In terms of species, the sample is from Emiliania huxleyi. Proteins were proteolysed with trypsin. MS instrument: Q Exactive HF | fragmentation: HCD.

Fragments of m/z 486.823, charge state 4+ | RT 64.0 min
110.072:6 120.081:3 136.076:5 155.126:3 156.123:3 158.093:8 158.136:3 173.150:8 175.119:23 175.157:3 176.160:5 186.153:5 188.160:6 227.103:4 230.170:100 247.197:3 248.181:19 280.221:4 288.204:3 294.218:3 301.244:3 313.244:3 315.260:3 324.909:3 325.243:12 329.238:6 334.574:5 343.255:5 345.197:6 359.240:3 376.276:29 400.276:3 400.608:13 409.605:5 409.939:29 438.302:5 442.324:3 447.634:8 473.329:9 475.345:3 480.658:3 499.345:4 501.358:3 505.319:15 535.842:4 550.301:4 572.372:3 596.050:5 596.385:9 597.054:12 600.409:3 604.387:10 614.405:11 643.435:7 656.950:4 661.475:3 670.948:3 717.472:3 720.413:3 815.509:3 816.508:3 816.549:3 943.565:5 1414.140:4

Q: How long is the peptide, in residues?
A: Length: 9 residues.

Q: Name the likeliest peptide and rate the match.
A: [TMT6plex]-K[TMT6plex]GK[TMT6plex]PEIVEK[TMT6plex] - 99%

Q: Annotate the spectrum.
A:
376.276 y1
505.319 y2
604.387 y3
717.472 y4
359.240 y4^2
943.565 y6
294.218 b1^2
501.358 b3^2
334.574 b3^3
614.405 b5^2
409.939 b5^3
670.948 b6^2
447.634 b6^3
480.658 b7^3
230.170 whole tag

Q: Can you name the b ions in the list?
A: b1, b3, b5, b6 and b7.